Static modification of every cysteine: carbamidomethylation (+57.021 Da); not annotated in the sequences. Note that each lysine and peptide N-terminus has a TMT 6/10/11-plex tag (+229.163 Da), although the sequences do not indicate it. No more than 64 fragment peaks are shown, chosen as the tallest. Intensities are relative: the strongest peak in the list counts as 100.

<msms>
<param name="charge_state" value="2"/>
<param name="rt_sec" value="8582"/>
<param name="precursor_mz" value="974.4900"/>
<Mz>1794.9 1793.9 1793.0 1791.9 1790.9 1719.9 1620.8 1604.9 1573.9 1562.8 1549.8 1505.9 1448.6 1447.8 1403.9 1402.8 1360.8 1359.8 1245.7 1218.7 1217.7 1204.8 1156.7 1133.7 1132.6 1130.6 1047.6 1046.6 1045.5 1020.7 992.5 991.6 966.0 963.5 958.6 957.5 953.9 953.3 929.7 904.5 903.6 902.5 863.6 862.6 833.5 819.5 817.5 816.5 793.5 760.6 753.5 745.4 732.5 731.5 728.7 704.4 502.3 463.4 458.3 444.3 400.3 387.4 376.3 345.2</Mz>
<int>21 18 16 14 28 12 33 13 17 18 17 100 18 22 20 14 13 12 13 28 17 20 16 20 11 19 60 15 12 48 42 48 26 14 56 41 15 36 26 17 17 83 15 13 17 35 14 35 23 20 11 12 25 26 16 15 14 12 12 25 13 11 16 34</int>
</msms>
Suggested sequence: VATTEMEPGWDDLVR (90%)
Mods: only the fixed ones | Elemental formula: C82[13C]4H135N20[15N]O28S | Monoisotopic mass: 1946.9611 Da | Error: +2.2 ppm | Intensity explained: 15% | Backbone bonds with an ion: 7 of 14 | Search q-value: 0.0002 | Order taken from the database: V1-A2, T4-E5, P8-D11, L13-R15
Annotation: y3 +LVR = 387.4, y4 +D = 502.3, y8 = 957.5, y10 +ME = 1217.7, y12 +TE = 1447.8, b2 +VA = 400.3, b5 +TTE = 731.5, b6 +M = 862.6, b7 +E = 991.6, y12 isotope = 1448.6

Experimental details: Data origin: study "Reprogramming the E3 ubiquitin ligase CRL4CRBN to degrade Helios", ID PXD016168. The biological material was derived from Homo sapiens. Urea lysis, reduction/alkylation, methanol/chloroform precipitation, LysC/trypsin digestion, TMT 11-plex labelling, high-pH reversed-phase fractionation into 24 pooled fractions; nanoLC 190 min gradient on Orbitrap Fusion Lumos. Sample details: run type: fraction series; strain: Jurkat; material: cells; health: T-cell acute lymphoblastic leukemia cell line; time: 4 hours; tmt channels: vehicle (DMSO) x3, ALV1 1 µM, ALV2 1 µM; fraction: 15. The digestion used trypsin. For these measurements the instrument was Orbitrap Fusion Lumos and fragmentation was done by CID. The fragment scans are low resolution (about ±0.5 m/z).